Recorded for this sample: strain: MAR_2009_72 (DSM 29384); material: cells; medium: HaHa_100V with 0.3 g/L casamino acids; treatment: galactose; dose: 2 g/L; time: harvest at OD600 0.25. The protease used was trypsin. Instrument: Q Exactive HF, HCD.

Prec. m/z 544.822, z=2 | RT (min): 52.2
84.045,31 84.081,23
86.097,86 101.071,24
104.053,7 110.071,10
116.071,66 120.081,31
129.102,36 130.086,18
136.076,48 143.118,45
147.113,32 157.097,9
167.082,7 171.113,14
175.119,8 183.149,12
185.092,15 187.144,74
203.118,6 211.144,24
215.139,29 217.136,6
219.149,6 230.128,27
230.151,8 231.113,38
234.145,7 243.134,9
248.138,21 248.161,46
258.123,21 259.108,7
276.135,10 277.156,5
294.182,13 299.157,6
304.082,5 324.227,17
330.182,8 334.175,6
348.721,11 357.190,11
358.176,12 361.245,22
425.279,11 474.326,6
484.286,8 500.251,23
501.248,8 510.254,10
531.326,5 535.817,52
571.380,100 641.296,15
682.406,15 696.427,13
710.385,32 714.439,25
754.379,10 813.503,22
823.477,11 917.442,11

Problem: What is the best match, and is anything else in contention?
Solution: QFVE[Methyl]PLITK
Reliability: strong

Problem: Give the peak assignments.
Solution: {"immonium Q-NH3": 84.045, "immonium K-NH3": 84.081, "immonium L/I": 86.097, "a1": 101.071, "immonium F": 120.081, "y1-H2O": 129.102, "y1-NH3": 130.086, "y1": 147.113, "PL-CO internal": 183.149, "IT-CO internal": 187.144, "PL internal": 211.144, "IT internal": 215.139, "y2-H2O": 230.151, "VE[Methyl] internal": 243.134, "a2": 248.138, "y2": 248.161, "b2-H2O": 258.123, "b2-NH3": 259.108, "b2": 276.135, "PLI internal": 324.227, "y6-H2O 2+": 348.721, "b3-H2O": 357.190, "b3-NH3": 358.176, "y3": 361.245, "PLIT internal": 425.279, "y4": 474.326, "b4-H2O": 500.251, "parent-H2O 2+": 535.817, "y5": 571.380, "y6-H2O": 696.427, "b6-H2O": 710.385, "y6": 714.439, "y7": 813.503, "b7-H2O": 823.477}

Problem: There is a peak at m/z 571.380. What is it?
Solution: The peak at m/z 571.380 is assigned to y5, which represents the last 5 residues (PLITK), charge 1+.